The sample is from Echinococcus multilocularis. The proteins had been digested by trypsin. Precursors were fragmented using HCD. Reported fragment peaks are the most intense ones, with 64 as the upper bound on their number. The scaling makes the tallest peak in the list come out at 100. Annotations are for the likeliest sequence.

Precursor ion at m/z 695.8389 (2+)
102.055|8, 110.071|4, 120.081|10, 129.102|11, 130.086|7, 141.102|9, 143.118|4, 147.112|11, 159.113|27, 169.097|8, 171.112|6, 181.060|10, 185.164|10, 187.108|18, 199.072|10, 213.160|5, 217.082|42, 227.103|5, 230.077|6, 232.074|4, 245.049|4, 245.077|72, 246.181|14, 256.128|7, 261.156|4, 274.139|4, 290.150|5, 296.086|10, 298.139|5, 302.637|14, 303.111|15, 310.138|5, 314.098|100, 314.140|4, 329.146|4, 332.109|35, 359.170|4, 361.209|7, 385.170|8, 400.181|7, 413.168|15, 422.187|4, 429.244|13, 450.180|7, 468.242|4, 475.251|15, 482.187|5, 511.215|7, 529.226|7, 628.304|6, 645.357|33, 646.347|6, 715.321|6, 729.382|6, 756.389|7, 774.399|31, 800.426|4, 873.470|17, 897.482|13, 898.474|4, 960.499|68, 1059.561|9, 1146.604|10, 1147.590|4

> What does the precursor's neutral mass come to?
Computed: 1389.663 Da. Method: (m/z − 1.00728) × 2.

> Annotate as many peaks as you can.
147.11 (y1 +K) | 246.18 (y2 +V) | 361.21 (y3 +D) | 475.25 (y4 +N) | 645.36 (y6 +GL) | 774.40 (y7 +E) | 873.47 (y8 +V) | 960.50 (y9 +S) | 1059.56 (y10 +V) | 1146.60 (y11 +S) | 245.08 (b2 +DE) | 332.11 (b3 +S) | 129.10 (y1-18) | 130.09 (y1-17) | 756.39 (y7-18) | 314.10 (b3-18) | 413.17 (b4-18) | 217.08 (a2) | 143.12 (internal GL-28) | 159.11 (internal SV-28) | 169.10 (internal SV-18) | 171.11 (internal GL) | 187.11 (internal SV) | 230.08 (internal ND) | 256.13 (internal SVS-18) | 274.14 (internal SVS) | 329.15 (internal NDV) | 400.18 (internal GLND) | 102.06 (Imm-E)

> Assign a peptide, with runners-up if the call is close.
DESVSVEGLNDVK
Probability: 0.99

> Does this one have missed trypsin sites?
No missed sites.

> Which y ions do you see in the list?
y1, y2, y3, y4, y6, y7, y8, y9, y10 and y11.

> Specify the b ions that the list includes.
b2 and b3.

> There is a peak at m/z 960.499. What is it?
Assignment for m/z 960.499: y9, i.e. the last 9 residues (SVEGLNDVK), charge 1+.